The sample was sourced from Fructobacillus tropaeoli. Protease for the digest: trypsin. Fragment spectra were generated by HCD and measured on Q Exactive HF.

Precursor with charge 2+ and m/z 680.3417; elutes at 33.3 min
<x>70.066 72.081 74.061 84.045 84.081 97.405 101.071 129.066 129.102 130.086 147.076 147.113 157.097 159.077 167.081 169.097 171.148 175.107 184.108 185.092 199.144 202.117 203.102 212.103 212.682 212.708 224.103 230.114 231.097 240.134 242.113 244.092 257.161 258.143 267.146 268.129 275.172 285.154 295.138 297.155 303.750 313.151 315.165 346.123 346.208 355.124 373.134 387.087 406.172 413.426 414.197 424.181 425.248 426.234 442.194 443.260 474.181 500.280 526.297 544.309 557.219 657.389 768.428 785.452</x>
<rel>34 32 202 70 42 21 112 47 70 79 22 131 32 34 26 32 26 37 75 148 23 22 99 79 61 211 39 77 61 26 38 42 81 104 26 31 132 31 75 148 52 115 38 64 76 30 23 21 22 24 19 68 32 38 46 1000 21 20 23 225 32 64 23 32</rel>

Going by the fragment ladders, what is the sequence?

For the precursor at m/z 680.3417 in charge state 2+, the neutral mass is 1358.669 Da.

From a start of water plus a proton (19.018), the y ions read from the C-terminal end:
y1 147.113: +128.095 = K
y2 275.172: +128.059 = Q
y3 346.208: +71.036 = A
y4 443.260: +97.052 = P
y5 544.309: +101.049 = T
y6 657.389: +113.080 = L/I
y7 785.452: +128.063 = Q
Spacing between the final y ion and MH+: 574.22 = a stretch that the mass alone does not identify

Beginning at a proton (1.007), read the b ions from the N-terminus:
b? 129.066: +128.059 = a mass that would fit Q, or A + G
b? 230.114: +101.048 = T

Given the precursor mass, the b ion at 230.114 and the y ion at 785.452 break bonds that are 345.12 apart: a stretch that the mass alone does not identify

What the steps support is <gap 128.059>T<gap 345.12>QLTPAQK; they leave the rest open. L stands for leucine or isoleucine, which have the same mass.

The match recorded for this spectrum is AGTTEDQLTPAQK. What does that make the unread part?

Gap 128.059 -> AG (128.059)
Gap 345.12 -> TED (345.117)
Total: 1358.668 Da calculated, 1358.669 Da from the precursor.

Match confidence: near certain, 99%
Annotation:
ion	m/z
imm P	70.066
imm T	74.061
imm E-H2O	84.045
imm K-NH3	84.081
a2	101.071
b2	129.066
y1-H2O	129.102
y1-NH3	130.086
y1	147.113
int GT	159.077
int PA	169.097
int TT-CO	175.107
int TT-H2O	185.092
a3	202.117
int TT	203.102
b3-H2O	212.103
b3	230.114
int TE	231.097
int DQ	244.092
y2-H2O	257.161
y2-NH3	258.143
y2	275.172
int PAQ	297.155
b4-H2O	313.151
int TED	346.123
y3	346.208
int EDQ-H2O	355.124
int EDQ	373.134
y4-H2O	425.248
y4-NH3	426.234
b5-H2O	442.194
y4	443.260
int TEDQ	474.181
y5-H2O	526.297
y5	544.309
b6-H2O	557.219
y6	657.389
y7-NH3	768.428
y7	785.452